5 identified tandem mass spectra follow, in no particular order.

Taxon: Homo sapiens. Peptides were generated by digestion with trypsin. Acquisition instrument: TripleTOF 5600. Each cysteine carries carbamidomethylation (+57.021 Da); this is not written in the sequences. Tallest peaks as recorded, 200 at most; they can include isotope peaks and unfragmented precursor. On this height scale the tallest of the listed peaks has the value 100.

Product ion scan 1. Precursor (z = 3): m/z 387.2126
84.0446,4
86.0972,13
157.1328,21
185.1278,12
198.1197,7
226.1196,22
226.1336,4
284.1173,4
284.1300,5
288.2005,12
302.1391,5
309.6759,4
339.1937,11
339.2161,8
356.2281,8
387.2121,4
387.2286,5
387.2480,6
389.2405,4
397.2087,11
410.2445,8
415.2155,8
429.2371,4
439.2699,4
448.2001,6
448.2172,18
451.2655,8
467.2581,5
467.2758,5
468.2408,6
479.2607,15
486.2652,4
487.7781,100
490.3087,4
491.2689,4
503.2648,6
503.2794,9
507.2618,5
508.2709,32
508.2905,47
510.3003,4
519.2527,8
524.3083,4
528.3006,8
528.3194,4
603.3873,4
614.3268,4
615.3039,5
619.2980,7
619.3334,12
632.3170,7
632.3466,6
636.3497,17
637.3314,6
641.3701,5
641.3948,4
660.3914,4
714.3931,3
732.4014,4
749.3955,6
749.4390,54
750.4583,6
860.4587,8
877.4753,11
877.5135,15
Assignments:
ion	m/z
y3 +LEK	389.2405
y4 +N	503.2794
y5 +E	632.3170
b3 +VDS	302.1391
b4 +L	415.2155
b5 +L	528.3006
y4-NH3	486.2652
y5-NH3	615.3039
b3-H2O	284.1173
b4-H2O	397.2087
b5-H2O	510.3003
parent+++	387.2121
E-H2O immonium	84.0446
L/I immonium	86.0972
Assignment: VDSLLENLEK (0.90)
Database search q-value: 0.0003

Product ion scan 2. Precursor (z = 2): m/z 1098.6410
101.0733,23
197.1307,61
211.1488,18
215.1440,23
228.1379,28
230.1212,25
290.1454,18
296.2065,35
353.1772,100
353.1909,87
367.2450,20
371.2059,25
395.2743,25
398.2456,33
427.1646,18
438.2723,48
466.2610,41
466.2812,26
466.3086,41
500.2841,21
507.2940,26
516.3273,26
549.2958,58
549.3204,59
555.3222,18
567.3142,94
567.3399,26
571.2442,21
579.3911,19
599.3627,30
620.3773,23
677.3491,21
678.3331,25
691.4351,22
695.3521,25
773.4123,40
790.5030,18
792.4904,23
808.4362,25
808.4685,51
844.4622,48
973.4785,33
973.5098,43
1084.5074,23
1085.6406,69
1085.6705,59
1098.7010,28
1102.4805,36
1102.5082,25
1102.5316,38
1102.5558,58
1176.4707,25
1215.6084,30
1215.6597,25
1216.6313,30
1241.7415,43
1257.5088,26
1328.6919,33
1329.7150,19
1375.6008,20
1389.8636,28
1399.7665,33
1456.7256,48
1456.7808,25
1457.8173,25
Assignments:
ion	m/z
y4	507.2940
y5 +L	620.3773
y10	1085.6705
y12 +GV	1241.7415
b3 +(pyro)-QIQ	353.1772
b4 +I	466.2610
b5 +T	567.3142
b7 +QL	808.4685
b5-H2O	549.2958
b6-H2O	677.3491
b6-NH3	678.3331
a2	197.1307
a4	438.2723
Assignment: (pyro)-QIQITQLFGVPVVVALNVFK (0.90)
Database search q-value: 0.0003

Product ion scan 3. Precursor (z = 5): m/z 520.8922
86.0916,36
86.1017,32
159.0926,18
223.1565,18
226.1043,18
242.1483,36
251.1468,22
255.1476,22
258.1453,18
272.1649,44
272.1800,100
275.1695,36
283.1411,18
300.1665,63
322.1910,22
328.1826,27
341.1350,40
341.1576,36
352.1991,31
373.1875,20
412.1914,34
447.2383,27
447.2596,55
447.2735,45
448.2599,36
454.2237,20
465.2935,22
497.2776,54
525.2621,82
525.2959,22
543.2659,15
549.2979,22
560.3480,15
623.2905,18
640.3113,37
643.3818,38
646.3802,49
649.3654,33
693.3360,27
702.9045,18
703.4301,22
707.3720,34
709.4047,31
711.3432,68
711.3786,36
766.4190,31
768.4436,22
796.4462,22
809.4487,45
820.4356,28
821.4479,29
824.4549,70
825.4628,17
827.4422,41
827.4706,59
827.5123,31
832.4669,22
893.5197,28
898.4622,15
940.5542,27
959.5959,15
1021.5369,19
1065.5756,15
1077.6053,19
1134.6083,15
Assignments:
ion	m/z
y2 +QK	275.1695
y4 +TA	447.2596
y6 +PV	643.3818
y6++	322.1910
y8 +PS	827.4706
y9 +L	940.5542
y10 +H	1077.6053
y12++ +TI	646.3802
y13++ +I	702.9045
y14++ +M	768.4436
y15++ +Q	832.4669
b2 +WL	300.1665
b6	640.3113
b7 +A	711.3432
b10 +LLQ	1065.5756
y2-NH3	258.1453
y8-H2O	809.4487
b7-H2O	693.3360
a2	272.1800
int. TIH	352.1991
int. PVTAQ	497.2776
W immonium	159.0926
Assignment: WLPAGDALLQMITIHLPSPVTAQK (0.99)
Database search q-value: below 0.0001

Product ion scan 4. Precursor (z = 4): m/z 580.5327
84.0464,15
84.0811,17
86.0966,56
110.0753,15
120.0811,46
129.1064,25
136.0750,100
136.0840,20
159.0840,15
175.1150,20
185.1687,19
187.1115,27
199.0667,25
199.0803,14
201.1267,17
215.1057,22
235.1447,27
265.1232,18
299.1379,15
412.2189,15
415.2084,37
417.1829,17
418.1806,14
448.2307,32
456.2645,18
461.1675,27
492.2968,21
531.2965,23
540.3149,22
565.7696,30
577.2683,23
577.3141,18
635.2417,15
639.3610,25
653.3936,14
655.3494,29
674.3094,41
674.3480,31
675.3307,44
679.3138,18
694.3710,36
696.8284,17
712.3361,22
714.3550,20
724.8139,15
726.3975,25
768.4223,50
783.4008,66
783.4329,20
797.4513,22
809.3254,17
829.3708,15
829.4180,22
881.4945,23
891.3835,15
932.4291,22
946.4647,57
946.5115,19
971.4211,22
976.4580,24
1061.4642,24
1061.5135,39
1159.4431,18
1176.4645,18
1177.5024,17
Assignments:
ion	m/z
y1 +R	175.1150
y3 +CL	448.2307
y4 +E	577.2683
y8	932.4291
y9 +E	1061.4642
b6	655.3494
b7 +I	768.4223
b8 +L	881.4945
b12++	694.3710
y10-NH3	1159.4431
a2	201.1267
int. PSNI	412.2189
K-NH3 immonium	84.0811
L/I immonium	86.0966
Y immonium	136.0750
Assignment: DLKPSNILYVDESGNPECLR (0.90)
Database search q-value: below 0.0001

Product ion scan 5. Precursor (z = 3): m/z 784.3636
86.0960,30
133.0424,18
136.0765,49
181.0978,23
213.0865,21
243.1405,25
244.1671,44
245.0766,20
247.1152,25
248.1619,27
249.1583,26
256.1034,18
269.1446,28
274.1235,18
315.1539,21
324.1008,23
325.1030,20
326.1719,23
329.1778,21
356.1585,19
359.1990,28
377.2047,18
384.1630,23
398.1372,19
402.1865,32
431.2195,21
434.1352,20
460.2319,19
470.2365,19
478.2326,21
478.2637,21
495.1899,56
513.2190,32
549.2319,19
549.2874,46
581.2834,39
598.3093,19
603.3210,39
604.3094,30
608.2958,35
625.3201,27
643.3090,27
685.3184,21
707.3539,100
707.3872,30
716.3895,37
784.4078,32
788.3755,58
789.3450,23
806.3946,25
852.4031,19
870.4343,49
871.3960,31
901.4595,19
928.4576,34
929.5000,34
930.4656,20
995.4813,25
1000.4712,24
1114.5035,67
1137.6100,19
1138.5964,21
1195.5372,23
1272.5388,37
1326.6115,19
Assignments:
ion	m/z
y2 +TK	248.1619
y3 +E	377.2047
y5 +AT	549.2874
y7 +GT	707.3539
y8 +Y	870.4343
y10 +DE	1114.5035
y12 +GT	1272.5388
b5	643.3090
b6 +Y	806.3946
y3-H2O	359.1990
y4-H2O	460.2319
y8-H2O	852.4031
y10-NH3++	549.2319
b4-NH3	513.2190
b5-H2O	625.3201
b6-H2O	788.3755
b6-NH3	789.3450
b7-H2O	901.4595
int. CGTD	434.1352
L/I immonium	86.0960
C(cam) immonium	133.0424
Y immonium	136.0765
Assignment: QWNTLYLCGTDEYGTATETK (0.90)
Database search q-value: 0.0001